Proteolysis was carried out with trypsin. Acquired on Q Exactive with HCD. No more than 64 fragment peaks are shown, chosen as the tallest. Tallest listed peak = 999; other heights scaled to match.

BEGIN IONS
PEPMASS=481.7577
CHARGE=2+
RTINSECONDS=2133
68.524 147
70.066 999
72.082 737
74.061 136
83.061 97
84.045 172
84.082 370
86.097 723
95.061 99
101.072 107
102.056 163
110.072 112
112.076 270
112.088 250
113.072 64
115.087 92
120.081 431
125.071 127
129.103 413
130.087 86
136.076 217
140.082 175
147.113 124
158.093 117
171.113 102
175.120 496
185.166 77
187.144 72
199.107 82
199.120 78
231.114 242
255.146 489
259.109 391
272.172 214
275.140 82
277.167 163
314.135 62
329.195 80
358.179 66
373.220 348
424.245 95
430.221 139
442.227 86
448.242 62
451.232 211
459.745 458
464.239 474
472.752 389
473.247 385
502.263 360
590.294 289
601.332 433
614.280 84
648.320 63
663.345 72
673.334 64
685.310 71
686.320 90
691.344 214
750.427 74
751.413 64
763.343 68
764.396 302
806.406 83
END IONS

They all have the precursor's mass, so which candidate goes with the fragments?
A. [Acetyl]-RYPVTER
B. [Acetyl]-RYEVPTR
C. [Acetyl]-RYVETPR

The answer is C, [Acetyl]-RYVETPR. Count of matched b and y ions: 4 for A, 6 for B and 9 for C.

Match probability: 0.90
Annotated peaks: imm P = 70.066 | imm V = 72.082 | imm T = 74.061 | imm E-18 = 84.045 | imm E = 102.056 | imm R-17 = 112.088 | imm Y = 136.076 | y1-17 = 158.093 | int(TP-28) = 171.113 | y1 = 175.120 | int(TP) = 199.107 | b1 = 199.120 | y2-17 = 255.146 | y2 = 272.172 | y3 = 373.220 | p-18^2 = 472.752 | p-17^2 = 473.247 | y4 = 502.263 | b4 = 590.294 | y5 = 601.332 | a5 = 663.345 | b5-18 = 673.334 | b5 = 691.344 | y6 = 764.396